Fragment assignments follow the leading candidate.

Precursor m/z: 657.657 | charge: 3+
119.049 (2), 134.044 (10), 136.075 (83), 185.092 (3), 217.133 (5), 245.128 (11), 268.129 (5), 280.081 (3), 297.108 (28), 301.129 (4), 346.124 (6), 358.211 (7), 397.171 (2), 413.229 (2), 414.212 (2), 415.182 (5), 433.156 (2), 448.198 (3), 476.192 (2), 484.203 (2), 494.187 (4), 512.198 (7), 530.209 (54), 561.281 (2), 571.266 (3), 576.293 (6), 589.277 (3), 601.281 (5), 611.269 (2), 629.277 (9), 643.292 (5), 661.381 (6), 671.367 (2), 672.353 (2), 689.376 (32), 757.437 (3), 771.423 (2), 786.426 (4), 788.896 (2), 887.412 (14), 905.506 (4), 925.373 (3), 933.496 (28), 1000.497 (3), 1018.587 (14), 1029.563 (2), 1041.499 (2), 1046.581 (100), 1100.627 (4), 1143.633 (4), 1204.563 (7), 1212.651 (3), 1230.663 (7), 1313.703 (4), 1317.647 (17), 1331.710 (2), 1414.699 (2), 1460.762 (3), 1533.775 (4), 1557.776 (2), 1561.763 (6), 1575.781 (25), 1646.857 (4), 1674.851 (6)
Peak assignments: 134.044 [y1], 136.075 [immonium Y], 185.092 [internal PS], 217.133 [internal PF-28], 245.128 [internal PF], 297.108 [y2], 301.129 [internal HY], 346.124 [internal TED], 358.211 [internal LPF], 413.229 [b3], 414.212 [internal HYL], 415.182 [internal PSTE], 433.156 [internal STED], 448.198 [internal FHY], 530.209 [internal PSTED], 561.281 [internal FHYL], 576.293 [b4], 629.277 [internal PSTEDV], 661.381 [a5], 671.367 [b5-18], 672.353 [b5-17], 689.376 [b5], 786.426 [b6], 905.506 [a7], 925.373 [y8], 933.496 [b7], 1018.587 [a8], 1029.563 [b8-17], 1046.581 [b8], 1143.633 [b9], 1212.651 [b10-18], 1230.663 [b10], 1313.703 [b11-18], 1331.710 [b11], 1460.762 [b12], 1557.776 [b13-18], 1575.781 [b13], 1646.857 [a14], 1674.851 [b14]
Candidate: KFHYLPFLPSTEDVYD
Confidence: 99%
Explained intensity: 82%
Bond coverage: 13 of 15
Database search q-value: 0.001
Source protein: HLA class II histocompatibility antigen, DR alpha chain (HLA-DRA, P01903)
Precursor neutral mass: 1969.949 Da
Order not shown by the fragments: K1-H3

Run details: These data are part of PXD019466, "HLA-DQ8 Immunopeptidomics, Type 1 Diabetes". Derived from Homo sapiens. Recorded for this sample: material: B lymphoblastoid cells (EBV-transformed), HLA-DQ8 immunopurified peptides; extract: anti-HLA-DQ immunoaffinity, acid elution. The peptides went into the measurement without being digested by a protease. Instrument = Orbitrap Fusion.